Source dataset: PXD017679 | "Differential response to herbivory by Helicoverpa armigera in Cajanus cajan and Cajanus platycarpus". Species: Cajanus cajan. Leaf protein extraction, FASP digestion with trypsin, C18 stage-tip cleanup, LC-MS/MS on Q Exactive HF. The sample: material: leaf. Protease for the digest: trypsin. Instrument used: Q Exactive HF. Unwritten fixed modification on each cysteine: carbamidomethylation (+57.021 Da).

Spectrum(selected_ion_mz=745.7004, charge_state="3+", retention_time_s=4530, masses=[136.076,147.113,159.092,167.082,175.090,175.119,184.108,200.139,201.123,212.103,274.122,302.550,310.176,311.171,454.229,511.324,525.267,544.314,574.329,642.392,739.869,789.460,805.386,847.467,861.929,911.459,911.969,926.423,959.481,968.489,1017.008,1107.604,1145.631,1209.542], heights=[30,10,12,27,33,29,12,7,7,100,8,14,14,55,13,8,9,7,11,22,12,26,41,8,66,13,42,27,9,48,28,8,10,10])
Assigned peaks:
- y1, 147.113
- y2, 310.176
- y4, 454.229
- y5, 525.267
- y9, 926.423
- y12, 1209.542
- y14²⁺, 739.869
- y16²⁺, 861.929
- y17²⁺, 911.459
- y18²⁺, 968.489
- y19²⁺, 1017.008
- b15²⁺, 805.386
- y18-H2O²⁺, 959.481
- a2, 175.090
- PN-CO internal, 184.108
- PN internal, 212.103
- PNV internal, 311.171
- imm Y, 136.076
ID: AMPNVLMLRPADGNETAGSYK (0.99)
Formula: C95H155N27O31S2 | Theoretical neutral mass: 2234.0824 Da | Precursor error: -1.3 ppm | Bonds covered: 12 of 20